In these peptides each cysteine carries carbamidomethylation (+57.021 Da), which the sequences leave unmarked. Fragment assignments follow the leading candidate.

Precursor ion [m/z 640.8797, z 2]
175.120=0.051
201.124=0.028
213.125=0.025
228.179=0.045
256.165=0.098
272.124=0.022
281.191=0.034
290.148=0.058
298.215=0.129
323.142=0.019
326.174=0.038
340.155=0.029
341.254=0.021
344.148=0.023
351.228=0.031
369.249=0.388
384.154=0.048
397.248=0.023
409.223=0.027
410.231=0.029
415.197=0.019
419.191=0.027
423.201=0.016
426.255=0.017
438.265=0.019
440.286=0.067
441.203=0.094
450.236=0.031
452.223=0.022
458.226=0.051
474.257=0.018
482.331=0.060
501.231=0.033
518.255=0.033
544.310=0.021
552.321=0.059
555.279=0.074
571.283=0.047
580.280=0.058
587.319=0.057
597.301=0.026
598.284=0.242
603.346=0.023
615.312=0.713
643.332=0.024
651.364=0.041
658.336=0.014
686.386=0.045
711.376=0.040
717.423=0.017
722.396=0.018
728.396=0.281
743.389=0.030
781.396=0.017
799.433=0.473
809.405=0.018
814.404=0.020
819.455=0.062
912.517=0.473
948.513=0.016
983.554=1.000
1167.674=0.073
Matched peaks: 175.120 y1; 290.148 y2; 419.191 y3; 518.255 y4; 615.312 y5; 728.396 y6; 799.433 y7; 912.517 y8; 983.554 y9; 1167.674 y10; 298.215 b2; 369.249 b3; 482.331 b4; 501.231 y4-NH3; 597.301 y5-H2O; 598.284 y5-NH3; 711.376 y6-NH3; 281.191 b2-NH3; 341.254 a3; 256.165 int(K(prop)A); 326.174 int(PVE); 344.148 int(VED); 440.286 int(K(prop)ALA)
Assignment: IK(prop)ALAIPVEDR - 90%
Chemical formula: C58H101N15O17 | Monoisotopic mass: 1279.7500 Da | Bond coverage: 10 of 10

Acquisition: The peptides result from digestion with trypsin.